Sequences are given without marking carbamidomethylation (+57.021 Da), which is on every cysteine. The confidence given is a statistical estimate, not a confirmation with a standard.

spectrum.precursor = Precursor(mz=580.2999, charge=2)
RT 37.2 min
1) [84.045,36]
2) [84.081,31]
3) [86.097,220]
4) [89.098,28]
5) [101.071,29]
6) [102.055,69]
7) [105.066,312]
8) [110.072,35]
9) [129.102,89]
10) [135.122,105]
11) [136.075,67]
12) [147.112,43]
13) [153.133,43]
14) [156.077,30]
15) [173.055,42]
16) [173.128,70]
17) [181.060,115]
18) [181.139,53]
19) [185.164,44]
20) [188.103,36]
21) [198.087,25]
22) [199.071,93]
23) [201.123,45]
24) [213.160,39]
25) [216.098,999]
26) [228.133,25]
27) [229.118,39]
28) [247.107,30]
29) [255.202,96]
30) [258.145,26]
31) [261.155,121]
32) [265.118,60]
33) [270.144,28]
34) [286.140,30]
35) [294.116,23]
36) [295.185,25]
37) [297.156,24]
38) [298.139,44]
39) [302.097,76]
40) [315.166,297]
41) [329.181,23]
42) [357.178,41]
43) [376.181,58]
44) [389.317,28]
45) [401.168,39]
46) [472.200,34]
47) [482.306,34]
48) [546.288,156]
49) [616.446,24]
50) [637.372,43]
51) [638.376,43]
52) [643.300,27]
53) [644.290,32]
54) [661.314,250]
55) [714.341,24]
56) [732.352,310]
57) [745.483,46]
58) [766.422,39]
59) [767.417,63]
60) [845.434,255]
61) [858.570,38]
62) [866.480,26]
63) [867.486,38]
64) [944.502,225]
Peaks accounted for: y1 (147.112), y2 (261.155), y3 (376.181), y5 (546.288), y6 (661.314), y7 (732.352), y8 (845.434), y9 (944.502), b2 (216.098), b3 (315.166), y1-H2O (129.102), y6-H2O (643.300), y6-NH3 (644.290), y7-H2O (714.341), b2-H2O (198.087), b2-NH3 (199.071), b3-H2O (297.156), b3-NH3 (298.139), a2 (188.103), int. N(deam)G (173.055), int. VL-CO (185.164), int. LD-CO (201.123), int. VL (213.160), int. QV (228.133), int. LD (229.118), int. N(deam)GL (286.140), int. LAN(deam)G (357.178), int. N(deam)GLD (401.168), immonium Q-NH3 (84.045), immonium K-NH3 (84.081), immonium L/I (86.097), immonium Q (101.071)
Best match: SQVLAN(deam)GLDNK 0.99
Modified residues: deamidation on N6 | Calculated monoisotopic mass: 1158.5881 Da | Precursor mass error: -2.4 ppm | Explained intensity: 68% | Bond coverage: 8 of 10 | Species: Homo sapiens | Observed mass: 1158.585 Da | Order taken from the database: S1-Q2, G7-L8

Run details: The sample originates from Homo sapiens. Fragmentation type: HCD.